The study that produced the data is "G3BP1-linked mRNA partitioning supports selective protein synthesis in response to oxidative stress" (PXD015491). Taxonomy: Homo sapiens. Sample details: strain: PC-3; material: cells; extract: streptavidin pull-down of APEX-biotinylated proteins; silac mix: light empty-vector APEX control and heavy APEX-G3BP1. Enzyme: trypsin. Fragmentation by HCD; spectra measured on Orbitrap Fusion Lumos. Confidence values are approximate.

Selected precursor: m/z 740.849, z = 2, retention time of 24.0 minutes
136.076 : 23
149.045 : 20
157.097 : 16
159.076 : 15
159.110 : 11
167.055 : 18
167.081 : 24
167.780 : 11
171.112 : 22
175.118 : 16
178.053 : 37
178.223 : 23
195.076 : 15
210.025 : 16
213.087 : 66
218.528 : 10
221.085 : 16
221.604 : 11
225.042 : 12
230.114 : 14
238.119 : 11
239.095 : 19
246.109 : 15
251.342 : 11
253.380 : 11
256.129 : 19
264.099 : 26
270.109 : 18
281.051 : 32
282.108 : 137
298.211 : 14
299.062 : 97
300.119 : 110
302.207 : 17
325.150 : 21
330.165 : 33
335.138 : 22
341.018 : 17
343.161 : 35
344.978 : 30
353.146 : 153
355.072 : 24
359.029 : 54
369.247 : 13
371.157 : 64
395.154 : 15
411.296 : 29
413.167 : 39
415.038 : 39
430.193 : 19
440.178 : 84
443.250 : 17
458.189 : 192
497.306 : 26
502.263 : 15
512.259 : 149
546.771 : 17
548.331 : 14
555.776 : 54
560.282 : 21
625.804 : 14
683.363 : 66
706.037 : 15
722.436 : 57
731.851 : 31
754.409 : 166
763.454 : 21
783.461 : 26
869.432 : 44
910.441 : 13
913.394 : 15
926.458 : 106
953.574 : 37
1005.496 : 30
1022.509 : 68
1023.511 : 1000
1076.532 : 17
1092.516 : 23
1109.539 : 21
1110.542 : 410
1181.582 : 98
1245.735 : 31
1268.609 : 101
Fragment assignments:
298.21	y2 +IR[Label:13C(6)15N(4)]
369.25	y3 +A
497.31	y4 +Q
754.41	y7 +AGE
869.43	y8 +D
926.46	y9 +G
1023.51	y10 +P
512.26	y10²⁺
1110.54	y11 +S
555.78	y11²⁺
1181.58	y12 +A
1268.61	y13 +S
213.09	b2 +DP
300.12	b3 +S
371.16	b4 +A
458.19	b5 +S
1005.50	y10-H2O
546.77	y11-H2O²⁺
625.80	y13-H2O²⁺
195.08	b2-H2O
282.11	b3-H2O
353.15	b4-H2O
440.18	b5-H2O
343.16	a4
430.19	a5
159.08	internal SA
238.12	internal PSA-H2O
246.11	internal SAS
256.13	internal PSA
270.11	internal PGD
Likeliest peptide: DPSASPGDAGEQAIR[Label:13C(6)15N(4)]
Match confidence: 0.99
Chemical formula: C53[13C]6H95N15[15N]4O25
Theoretical neutral mass: 1479.6829 Da
Intensity explained: 70%
Taxon: Homo sapiens
Neutral mass: 1479.683 Da